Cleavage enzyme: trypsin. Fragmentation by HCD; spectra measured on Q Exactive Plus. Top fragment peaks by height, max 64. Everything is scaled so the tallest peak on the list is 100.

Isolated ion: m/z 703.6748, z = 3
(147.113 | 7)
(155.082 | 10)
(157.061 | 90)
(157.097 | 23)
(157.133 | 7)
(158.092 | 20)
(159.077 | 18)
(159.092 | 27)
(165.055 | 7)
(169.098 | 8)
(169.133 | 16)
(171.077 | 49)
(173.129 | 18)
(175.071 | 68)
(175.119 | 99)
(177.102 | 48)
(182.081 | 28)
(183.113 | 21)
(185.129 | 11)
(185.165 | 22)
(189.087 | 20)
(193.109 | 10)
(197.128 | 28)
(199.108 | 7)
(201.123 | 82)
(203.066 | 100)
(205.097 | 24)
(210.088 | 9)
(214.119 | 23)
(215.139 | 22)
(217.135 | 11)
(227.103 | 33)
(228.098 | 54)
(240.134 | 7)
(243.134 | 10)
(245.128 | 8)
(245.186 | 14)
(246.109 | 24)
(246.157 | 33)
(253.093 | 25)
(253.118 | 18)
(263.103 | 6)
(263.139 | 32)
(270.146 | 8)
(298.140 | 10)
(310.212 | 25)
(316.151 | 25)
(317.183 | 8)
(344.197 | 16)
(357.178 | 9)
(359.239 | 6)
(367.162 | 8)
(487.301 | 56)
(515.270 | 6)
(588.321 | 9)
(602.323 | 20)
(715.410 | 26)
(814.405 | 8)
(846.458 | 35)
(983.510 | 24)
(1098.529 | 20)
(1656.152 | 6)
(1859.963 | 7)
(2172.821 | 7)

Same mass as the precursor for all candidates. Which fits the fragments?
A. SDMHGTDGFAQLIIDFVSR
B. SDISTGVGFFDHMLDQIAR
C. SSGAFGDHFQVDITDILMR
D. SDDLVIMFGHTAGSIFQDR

Which one? B, SDISTGVGFFDHMLDQIAR. Matching b and y ions: 2 for A, 11 for B, 3 for C and 2 for D.

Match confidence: 99%
Fragment annotation:
ion	m/z
y(1)-NH3	158.092
a(2)	175.071
y(1)	175.119
b(2)	203.066
int GVG	214.119
int STG-H2O	228.098
int STG	246.109
y(2)	246.157
b(3)-H2O	298.140
b(3)	316.151
int LDQ	357.178
y(3)	359.239
y(4)	487.301
y(5)	602.323
y(6)	715.410
y(7)	846.458
y(8)	983.510
y(9)	1098.529